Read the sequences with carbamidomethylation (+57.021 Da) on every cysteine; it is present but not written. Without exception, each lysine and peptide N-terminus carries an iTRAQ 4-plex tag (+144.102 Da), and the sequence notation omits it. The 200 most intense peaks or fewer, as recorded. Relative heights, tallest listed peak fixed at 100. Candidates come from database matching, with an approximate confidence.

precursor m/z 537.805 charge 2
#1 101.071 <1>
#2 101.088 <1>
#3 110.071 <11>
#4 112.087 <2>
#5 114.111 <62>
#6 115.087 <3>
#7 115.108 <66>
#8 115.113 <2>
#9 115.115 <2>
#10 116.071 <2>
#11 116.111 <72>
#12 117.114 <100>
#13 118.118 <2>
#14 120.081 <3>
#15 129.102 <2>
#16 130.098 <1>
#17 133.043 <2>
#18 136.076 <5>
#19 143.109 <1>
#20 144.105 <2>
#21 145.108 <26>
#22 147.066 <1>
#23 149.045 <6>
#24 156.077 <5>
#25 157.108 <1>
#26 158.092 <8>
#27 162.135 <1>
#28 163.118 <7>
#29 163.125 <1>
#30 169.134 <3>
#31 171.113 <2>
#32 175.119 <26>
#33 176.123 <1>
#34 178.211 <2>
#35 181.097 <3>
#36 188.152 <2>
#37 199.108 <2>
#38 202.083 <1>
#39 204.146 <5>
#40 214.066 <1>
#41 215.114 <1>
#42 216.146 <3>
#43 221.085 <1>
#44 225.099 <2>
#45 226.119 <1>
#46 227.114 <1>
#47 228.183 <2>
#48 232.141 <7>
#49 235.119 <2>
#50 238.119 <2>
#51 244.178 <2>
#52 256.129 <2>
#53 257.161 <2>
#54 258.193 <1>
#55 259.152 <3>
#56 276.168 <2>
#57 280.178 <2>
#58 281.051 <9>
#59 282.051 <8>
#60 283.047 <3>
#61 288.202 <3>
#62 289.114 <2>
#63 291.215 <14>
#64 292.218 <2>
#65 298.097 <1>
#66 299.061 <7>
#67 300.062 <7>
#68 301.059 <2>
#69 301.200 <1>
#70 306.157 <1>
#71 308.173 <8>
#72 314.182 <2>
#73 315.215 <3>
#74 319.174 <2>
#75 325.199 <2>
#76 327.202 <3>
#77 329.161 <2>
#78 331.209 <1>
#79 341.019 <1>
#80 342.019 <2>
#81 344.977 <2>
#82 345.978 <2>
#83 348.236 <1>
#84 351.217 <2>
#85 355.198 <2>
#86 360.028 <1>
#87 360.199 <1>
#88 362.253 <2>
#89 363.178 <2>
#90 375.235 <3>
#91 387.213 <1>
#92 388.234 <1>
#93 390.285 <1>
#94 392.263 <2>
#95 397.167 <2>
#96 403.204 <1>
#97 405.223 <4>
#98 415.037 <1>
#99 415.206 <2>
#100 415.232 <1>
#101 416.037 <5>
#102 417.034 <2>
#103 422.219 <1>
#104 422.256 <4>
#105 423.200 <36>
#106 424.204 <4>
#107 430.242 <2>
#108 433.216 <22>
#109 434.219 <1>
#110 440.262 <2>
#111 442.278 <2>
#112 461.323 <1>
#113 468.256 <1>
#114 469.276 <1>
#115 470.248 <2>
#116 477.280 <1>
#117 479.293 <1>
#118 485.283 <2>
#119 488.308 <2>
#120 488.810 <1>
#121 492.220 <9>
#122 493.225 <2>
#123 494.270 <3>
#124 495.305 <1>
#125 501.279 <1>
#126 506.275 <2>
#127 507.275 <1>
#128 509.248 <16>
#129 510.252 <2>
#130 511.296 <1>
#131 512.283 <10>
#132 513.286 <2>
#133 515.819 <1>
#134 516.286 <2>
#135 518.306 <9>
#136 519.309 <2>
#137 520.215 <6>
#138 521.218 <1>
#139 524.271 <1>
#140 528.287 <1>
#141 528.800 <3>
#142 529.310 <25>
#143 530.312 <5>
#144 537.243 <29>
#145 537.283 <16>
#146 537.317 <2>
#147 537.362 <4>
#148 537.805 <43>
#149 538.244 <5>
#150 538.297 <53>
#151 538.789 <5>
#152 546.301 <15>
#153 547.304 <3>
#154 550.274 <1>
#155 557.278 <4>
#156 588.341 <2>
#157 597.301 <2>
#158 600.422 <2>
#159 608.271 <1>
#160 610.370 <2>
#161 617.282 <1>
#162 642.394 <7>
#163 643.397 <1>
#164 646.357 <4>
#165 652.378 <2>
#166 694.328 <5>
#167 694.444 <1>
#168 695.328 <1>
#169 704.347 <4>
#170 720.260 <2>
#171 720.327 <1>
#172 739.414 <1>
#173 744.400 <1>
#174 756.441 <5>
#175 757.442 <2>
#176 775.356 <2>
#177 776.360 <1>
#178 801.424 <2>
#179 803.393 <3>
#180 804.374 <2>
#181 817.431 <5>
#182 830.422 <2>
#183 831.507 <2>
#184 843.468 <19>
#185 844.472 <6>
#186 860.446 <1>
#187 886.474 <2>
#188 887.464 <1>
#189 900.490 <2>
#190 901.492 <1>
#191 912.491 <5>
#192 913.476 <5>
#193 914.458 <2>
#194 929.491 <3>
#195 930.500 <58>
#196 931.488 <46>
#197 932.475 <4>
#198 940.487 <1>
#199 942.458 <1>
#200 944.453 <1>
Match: SSNLPTGVR, high
Modifications: only the fixed ones
Elemental formula: C42[13C]3H79N14[15N]O15
Explained intensity: 49%
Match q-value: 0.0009
Protein: F-box/WD repeat-containing protein 10 (Fbxw10, Q5SUS0)
Protein positions: 850-858
Organism: Mus musculus
Marked peaks:
- R-NH3 immonium, 112.087
- reporter, 114.111
- reporter, 115.108
- reporter, 115.113
- reporter, 115.115
- reporter, 116.111
- reporter, 117.114
- reporter iso1, 118.118
- cleaved tag, 145.108
- y1-H2O, 157.108
- y1-NH3, 158.092
- y1, 175.119
- y1 iso1, 176.123
- a1, 204.146
- b1, 232.141
- int. PTG-H2O, 238.119
- int. PTG, 256.129
- y2-NH3, 257.161
- y3-NH3, 314.182
- b2, 319.174
- y3, 331.209
- int. PTGV, 355.198
- a3, 405.223
- b3-H2O, 415.206
- y4-NH3, 415.232
- b3, 433.216
- b3 iso1, 434.219
- y5-H2O, 511.296
- y5-NH3, 512.283
- y5-NH3 iso1, 513.286
- a4, 518.306
- a4 iso1, 519.309
- b4-H2O, 528.287
- parent-H2O^2, 528.800
- y5, 529.310
- y5 iso1, 530.312
- parent^2, 537.805
- b4, 546.301
- b4 iso1, 547.304
- y6, 642.394
- y6 iso1, 643.397
- y7-NH3, 739.414
- b6, 744.400
- y7, 756.441
- y7 iso1, 757.442
- b7, 801.424
- y8, 843.468
- y8 iso1, 844.472
- b8, 900.490
- b8 iso1, 901.492

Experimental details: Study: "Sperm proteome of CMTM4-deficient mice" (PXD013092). Material from Mus musculus was analysed. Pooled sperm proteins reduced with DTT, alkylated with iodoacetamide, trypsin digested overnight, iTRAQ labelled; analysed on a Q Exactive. Sample details: material: sperm; itraq mix: Cmtm4 knockout and wild type. The digesting enzyme was trypsin. For these measurements the instrument was Q Exactive.